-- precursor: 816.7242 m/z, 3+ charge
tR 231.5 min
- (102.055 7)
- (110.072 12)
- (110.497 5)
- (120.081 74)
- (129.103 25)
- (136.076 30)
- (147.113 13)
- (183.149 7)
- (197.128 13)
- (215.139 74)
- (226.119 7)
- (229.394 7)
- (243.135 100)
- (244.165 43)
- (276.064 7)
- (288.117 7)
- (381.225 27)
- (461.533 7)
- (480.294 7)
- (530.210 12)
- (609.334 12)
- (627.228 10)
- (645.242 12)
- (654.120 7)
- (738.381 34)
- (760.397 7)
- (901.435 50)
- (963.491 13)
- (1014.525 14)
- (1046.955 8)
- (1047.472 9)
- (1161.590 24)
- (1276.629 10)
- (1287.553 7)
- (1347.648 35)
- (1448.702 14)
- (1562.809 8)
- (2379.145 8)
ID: IEIDN(deam)GDELTADFLYEEVHPK
How sure: firm
Modifications: deamidation on N5
Elemental formula: C109H162N24O40
Calculated mass: 2447.1380 Da
Mass error: +5.2 ppm
Matched intensity: 82%
Bonds covered: 14 of 20
Source protein: Twinfilin-1 (TWF1, Q12792)
Residues: 295-315
Precursor neutral mass: 2447.151 Da
Residues the ladder does not order: I1-E2, D4-L9
Fragment assignments: 147.113 is y1; 244.165 is y2; 381.225 is y3; 480.294 is y4; 609.334 is y5; 738.381 is y6; 901.435 is y7; 1014.525 is y8; 1161.590 is y9; 1276.629 is y10; 1347.648 is y11; 1448.702 is y12; 1046.955 is y18++; 243.135 is b2; 1287.553 is b12; 129.103 is y1-H2O; 215.139 is a2; 288.117 is TAD internal; 102.055 is imm E; 110.072 is imm H; 120.081 is imm F; 136.076 is imm Y

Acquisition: The sample material stems from Homo sapiens. Conditions of this sample: fraction: 10. Proteolysis: trypsin. Fragment ions were generated by HCD.